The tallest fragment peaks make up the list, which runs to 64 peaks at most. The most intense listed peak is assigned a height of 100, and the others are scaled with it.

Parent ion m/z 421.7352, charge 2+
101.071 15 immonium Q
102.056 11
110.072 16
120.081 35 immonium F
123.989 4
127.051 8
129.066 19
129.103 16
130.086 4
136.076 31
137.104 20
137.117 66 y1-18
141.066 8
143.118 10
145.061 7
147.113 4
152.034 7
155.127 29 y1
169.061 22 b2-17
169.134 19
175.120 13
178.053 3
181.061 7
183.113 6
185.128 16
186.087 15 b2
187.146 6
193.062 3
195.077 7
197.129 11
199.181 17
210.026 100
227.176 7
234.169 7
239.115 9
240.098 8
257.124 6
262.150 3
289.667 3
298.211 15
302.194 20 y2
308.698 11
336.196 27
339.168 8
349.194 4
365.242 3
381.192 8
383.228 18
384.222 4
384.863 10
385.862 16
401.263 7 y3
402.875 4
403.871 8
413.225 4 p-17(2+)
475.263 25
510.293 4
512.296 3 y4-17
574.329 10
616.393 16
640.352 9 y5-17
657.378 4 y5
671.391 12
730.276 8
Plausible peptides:
1) GQQQVFK(+8.01) | 98%
Chemical formula: C31[13C]6H59N9[15N]2O11
Precursor mass error: +2.5 ppm
Intensity explained: 27%
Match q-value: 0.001
Source protein: Trifunctional enzyme subunit alpha, mitochondrial (HADHA, P40939)
Location: 400-406
Neutral mass: 841.456 Da
Order not fixed by the main ion series: G1-Q2

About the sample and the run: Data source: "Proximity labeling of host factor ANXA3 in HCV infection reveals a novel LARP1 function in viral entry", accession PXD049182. Experimental condition: organism: Homo sapiens; hepatitis C virus; strain: Huh7.5; material: cell lysate streptavidin pull-down; extract: biotinylated proteins, streptavidin enrichment, in-gel trypsin digest. For digestion, trypsin was used. Precursors were fragmented using HCD; instrument: Q Exactive.